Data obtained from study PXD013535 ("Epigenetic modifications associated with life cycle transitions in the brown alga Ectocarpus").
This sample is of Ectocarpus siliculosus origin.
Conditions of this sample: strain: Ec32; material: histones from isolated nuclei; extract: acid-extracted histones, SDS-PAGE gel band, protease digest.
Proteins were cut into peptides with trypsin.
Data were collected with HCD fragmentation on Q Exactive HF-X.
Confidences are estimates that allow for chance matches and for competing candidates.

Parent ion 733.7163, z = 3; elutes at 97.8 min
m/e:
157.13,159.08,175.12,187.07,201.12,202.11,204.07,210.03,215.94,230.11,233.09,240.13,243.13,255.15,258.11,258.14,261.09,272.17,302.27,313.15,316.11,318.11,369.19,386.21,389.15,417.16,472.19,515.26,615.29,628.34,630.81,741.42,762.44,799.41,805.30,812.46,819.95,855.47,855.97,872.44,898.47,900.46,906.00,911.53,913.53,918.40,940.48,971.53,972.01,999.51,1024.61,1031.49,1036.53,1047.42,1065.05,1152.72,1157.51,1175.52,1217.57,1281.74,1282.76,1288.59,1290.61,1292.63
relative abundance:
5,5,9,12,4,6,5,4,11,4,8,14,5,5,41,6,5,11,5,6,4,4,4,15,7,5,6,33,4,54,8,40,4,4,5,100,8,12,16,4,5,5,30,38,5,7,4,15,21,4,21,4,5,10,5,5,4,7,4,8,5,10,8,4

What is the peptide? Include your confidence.
AGEMTADEIEKLVAIIQ(+0.98)NPR
Confidence: near certain, 99%

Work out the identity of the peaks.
{"GE-CO internal": 159.08, "y1": 175.12, "GE internal": 187.07, "a3": 230.11, "MT internal": 233.09, "EK-H2O internal": 240.13, "EI internal": 243.13, "y2-NH3": 255.15, "b3": 258.11, "EK internal": 258.14, "EM internal": 261.09, "y2": 272.17, "ADE internal": 316.11, "GEM internal": 318.11, "y3-NH3": 369.19, "y3": 386.21, "b4": 389.15, "TADE internal": 417.16, "b5-H2O": 472.19, "y4": 515.26, "y5": 628.34, "y6": 741.42, "y13(2+)": 762.44, "b8": 805.30, "y7": 812.46, "y14(2+)": 819.95, "y15(2+)": 855.47, "y15(2+) isotope": 855.97, "y16(2+)": 906.00, "y8": 911.53, "y17(2+)": 971.53, "y9": 1024.61, "b10": 1047.42, "y10": 1152.72, "b11-H2O": 1157.51, "b11": 1175.52, "y11": 1281.74}

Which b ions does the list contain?
b3, b4, b8, b10 and b11.